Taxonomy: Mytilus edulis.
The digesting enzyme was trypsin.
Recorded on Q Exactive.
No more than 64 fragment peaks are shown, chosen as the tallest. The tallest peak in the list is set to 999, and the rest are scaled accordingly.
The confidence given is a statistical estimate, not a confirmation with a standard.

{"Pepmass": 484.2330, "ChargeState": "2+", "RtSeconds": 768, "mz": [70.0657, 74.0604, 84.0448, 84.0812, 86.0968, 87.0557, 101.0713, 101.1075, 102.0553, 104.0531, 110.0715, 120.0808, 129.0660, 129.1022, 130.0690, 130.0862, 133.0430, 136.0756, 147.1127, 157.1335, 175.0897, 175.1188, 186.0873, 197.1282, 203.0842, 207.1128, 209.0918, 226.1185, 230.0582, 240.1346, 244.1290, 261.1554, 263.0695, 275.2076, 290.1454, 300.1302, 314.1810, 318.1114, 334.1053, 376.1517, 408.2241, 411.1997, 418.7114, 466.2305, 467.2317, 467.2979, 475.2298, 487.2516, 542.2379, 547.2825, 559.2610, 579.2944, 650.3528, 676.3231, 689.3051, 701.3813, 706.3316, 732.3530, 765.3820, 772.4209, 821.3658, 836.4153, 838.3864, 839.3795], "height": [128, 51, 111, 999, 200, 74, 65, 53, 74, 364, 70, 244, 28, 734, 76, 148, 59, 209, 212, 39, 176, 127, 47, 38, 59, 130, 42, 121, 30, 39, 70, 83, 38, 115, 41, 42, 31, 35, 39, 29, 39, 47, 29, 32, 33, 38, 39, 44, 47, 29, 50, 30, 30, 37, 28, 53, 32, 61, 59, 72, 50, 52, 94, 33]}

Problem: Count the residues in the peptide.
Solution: 8 residues long.

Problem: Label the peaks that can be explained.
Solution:
147.1127	y1
275.2076	y2
650.3528	y5
765.3820	y6
836.4153	y7
418.7114	y7^2
203.0842	b2
318.1114	b3
129.1022	y1-18
130.0862	y1-17
701.3813	y6-64
772.4209	y7-64
175.0897	a2
475.2298	precursor-18^2
334.1053	internal ADM[Oxidation]
376.1517	internal DM[Oxidation]I
84.0812	K-17 immonium
86.0968	L/I immonium
101.1075	K immonium
104.0531	M immonium

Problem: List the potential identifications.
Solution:
- MADM[Oxidation]IDKK, confident, 99%

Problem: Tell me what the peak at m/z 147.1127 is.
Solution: Peak m/z 147.1127 -> y1: the last residue (K), charge 1+.